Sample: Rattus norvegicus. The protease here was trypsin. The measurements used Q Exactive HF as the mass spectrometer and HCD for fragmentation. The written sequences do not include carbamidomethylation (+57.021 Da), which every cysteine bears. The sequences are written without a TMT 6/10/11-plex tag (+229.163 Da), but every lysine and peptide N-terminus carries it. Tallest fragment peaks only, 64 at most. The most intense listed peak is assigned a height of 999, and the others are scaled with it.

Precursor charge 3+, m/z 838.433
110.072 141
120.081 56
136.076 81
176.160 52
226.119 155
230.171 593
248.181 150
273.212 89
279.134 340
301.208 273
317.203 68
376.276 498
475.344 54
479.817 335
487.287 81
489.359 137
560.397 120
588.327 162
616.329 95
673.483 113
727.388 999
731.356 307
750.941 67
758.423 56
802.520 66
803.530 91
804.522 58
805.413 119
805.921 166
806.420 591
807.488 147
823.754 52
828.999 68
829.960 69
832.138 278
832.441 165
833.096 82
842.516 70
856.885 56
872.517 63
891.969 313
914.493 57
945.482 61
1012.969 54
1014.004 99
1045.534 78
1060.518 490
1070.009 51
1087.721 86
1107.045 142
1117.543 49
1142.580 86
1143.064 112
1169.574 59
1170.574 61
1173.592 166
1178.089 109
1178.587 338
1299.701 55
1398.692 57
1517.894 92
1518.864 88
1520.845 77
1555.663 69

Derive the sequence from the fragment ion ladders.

With m/z 838.433 and charge 3+, the precursor has a neutral mass of 2512.277 Da.

The y-ion series, read from the C-terminus, with a start of 19.018 (water plus a proton):
y1 376.276: +357.258 = K(+229.16)
y2 489.359: +113.083 = L/I
y3 560.397: +71.038 = A
y4 673.483: +113.086 = L/I
y5 802.520: +129.037 = E
Spacing between the final y ion and MH+: 1710.76 = unidentified residues

b ions read from the N-terminal end; the starting point is a proton (1.007):
b1 301.208: +300.201 = A with the terminal +229.16
b2 487.287: +186.079 = W
b3 616.329: +129.042 = E
b4 731.356: +115.027 = D
b6 945.482: +214.126 = tentatively L/I + T, order unknown
b7 1060.518: +115.036 = D
b8 1117.543: +57.025 = G
b 1555.663: +438.120 = unidentified residues

From b 1555.663, y 802.520 and the neutral mass: 156.11 = R

Partial sequence: AWED[214.126]DG[438.120]RELALK. L stands for leucine or isoleucine, which have the same mass.

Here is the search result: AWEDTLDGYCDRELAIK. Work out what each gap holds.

The gap of 214.126 is TL, calculated 214.132.
The gap of 438.120 is YC[+57.0215]D, calculated 438.121.
Peptide mass: 2512.267 Da (calculated).

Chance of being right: 99%
Marked peaks:
y1	376.28
y2	489.36
y3	560.40
y4	673.48
y5	802.52
y6²⁺	479.82
y10²⁺	727.39
y13²⁺	891.97
y15²⁺	1014.00
y16²⁺	1107.05
b1	301.21
b2	487.29
b3	616.33
b4	731.36
b6	945.48
b7	1060.52
b8	1117.54
b11	1555.66
b15²⁺	1012.97
a1	273.21
immonium Y	136.08
tag ion	230.17